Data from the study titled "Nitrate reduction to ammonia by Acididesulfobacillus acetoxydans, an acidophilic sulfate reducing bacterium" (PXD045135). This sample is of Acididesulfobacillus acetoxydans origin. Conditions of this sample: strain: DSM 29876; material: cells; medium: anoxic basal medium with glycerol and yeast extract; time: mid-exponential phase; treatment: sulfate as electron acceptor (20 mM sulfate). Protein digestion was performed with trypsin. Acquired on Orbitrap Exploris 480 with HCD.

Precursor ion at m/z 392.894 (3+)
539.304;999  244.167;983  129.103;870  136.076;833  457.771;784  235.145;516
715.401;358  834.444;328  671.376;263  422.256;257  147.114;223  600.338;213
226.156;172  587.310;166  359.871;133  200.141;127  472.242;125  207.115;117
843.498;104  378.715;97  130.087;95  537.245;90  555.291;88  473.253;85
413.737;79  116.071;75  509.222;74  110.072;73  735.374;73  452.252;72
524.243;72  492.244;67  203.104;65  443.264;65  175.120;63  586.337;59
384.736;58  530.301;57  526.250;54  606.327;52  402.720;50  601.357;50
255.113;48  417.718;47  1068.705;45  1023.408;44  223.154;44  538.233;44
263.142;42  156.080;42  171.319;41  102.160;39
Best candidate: VYAKKDEVPK
Est. probability: 99%
PTMs: none
Theoretical neutral mass: 1175.6550 Da
Matched intensity: 77%
Source protein: Small ribosomal subunit protein uS8 (rpsH, A0A8S0Y202)
Residues: 87-96
Residues the ladder does not order: D6-E7
What each peak is: 129.103 -> y(1)-H2O | 130.087 -> y(1)-NH3 | 136.076 -> immonium Y | 147.114 -> y(1) | 200.141 -> internal-AK | 226.156 -> y(2)-H2O | 235.145 -> a(2) | 244.167 -> y(2) | 263.142 -> b(2) | 359.871 -> y(9)+++ | 413.737 -> y(7)-NH3++ | 417.718 -> b(7)++ | 422.256 -> y(7)++ | 443.264 -> internal-AKKD | 457.771 -> y(8)++ | 472.242 -> internal-KDEV | 530.301 -> y(9)-H2O++ | 539.304 -> y(9)++ | 587.310 -> y(5) | 715.401 -> y(6) | 834.444 -> b(7) | 843.498 -> y(7)